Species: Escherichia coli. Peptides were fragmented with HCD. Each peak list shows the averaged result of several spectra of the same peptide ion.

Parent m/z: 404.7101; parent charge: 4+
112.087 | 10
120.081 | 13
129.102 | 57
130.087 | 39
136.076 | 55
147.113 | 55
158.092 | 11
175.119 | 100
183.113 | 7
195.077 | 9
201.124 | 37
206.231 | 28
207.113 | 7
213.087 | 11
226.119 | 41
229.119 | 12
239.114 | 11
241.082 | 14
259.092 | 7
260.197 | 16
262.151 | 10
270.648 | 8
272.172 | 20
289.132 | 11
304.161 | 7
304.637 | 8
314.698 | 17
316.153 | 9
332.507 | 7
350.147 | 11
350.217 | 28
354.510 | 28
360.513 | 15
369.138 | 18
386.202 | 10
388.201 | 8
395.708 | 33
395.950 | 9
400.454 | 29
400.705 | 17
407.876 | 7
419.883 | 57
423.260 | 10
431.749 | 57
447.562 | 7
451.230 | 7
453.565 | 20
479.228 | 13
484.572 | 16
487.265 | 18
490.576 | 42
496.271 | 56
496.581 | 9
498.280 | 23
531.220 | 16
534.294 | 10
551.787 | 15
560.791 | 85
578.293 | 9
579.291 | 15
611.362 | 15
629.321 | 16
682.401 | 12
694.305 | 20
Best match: KETHEEYALSRPR - firm
Modifications: none
Formula: C69H110N22O23
Intensity explained: 51%
Backbone bonds with an ion: 9 of 12
Protein: Putative membrane protein IgaA homolog (yrfF, P45800)
Protein's organism: Escherichia coli
Stretches of unproven order: L9-R11
Explained peaks:
m/z 112.087: imm(R-17)
m/z 136.076: imm(Y)
m/z 158.092: y1-17
m/z 175.119: y1
m/z 183.113: int LS-18
m/z 201.124: int LS
m/z 239.114: int TH
m/z 241.082: int EE-18
m/z 259.092: int EE
m/z 272.172: y2
m/z 304.637: b5-17^2
m/z 314.698: y5^2
m/z 350.217: y6^2
m/z 400.454: precursor-17^4
m/z 400.705: precursor-17^4+i
m/z 419.883: y10^3
m/z 431.749: y7^2
m/z 453.565: y11^3
m/z 479.228: b4-17
m/z 487.265: y8-18^2
m/z 496.581: y12^3
m/z 498.280: y4-17
m/z 551.787: y9-18^2
m/z 560.791: y9^2
m/z 611.362: y5-17
m/z 629.321: y10^2
m/z 682.401: y6-17